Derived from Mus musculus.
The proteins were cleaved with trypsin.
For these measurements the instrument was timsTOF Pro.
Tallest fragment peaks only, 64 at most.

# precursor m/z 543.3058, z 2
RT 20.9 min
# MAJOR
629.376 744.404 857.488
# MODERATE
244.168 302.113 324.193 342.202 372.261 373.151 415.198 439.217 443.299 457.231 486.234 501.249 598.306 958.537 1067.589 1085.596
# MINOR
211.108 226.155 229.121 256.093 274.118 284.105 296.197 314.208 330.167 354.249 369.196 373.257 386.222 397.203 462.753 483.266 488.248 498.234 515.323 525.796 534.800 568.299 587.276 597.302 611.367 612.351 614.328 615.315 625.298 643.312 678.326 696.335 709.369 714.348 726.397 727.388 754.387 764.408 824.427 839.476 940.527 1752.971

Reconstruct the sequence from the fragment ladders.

The precursor is at m/z 543.3058, its charge is 2+, and its neutral mass is 1084.597 Da.

y series, C-terminal residue first, counted from water plus a proton (19.018):
y2 244.168: +225.150 = a gap, perhaps K + P
y3 372.261: +128.093 = K
y4 443.299: +71.038 = A
y5 629.376: +186.077 = W
y6 744.404: +115.028 = D
y7 857.488: +113.084 = L/I
y8 958.537: +101.049 = T
Difference between MH+ and the last y ion: 127.07 = V with the terminal +27.99

The b ladder begins at 1.007 (a proton) and is read from the N-terminus:
b2 229.121: +228.114 = a gap, perhaps D + L/I, or E + V
b3 342.202: +113.081 = L/I
b4 457.231: +115.029 = D
b5 643.312: +186.081 = W
b6 714.348: +71.036 = A
From the final b ion to the full peptide (MH+, water subtracted): 353.25 = a gap, not read here

The steps fix [+27.9949]-VTLDWAK(225.150 Da), where a mass stands for residues that they leave open. L is written for L/I.

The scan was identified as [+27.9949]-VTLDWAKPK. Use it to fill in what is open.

225.150: PK, 225.148 by calculation
Its calculated mass is 1084.592 Da, and the precursor gives 1084.597.

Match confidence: good
Fragment ions:
mz,ion
211.108,b2-H2O
226.155,y2-H2O
229.121,b2
244.168,y2
274.118,internal DW-CO
302.113,internal DW
314.208,a3
324.193,b3-H2O
330.167,internal TLD
342.202,b3
354.249,y3-H2O
372.261,y3
373.151,internal DWA
386.222,internal WAK
415.198,internal LDW
439.217,b4-H2O
443.299,y4
457.231,b4
486.234,internal LDWA
501.249,internal DWAK
612.351,y5-NH3
615.315,a5
625.298,b5-H2O
629.376,y5
643.312,b5
696.335,b6-H2O
714.348,b6
726.397,y6-H2O
727.388,y6-NH3
744.404,y6
824.427,b7-H2O
839.476,y7-H2O
857.488,y7
940.527,y8-H2O
958.537,y8
1085.596,parent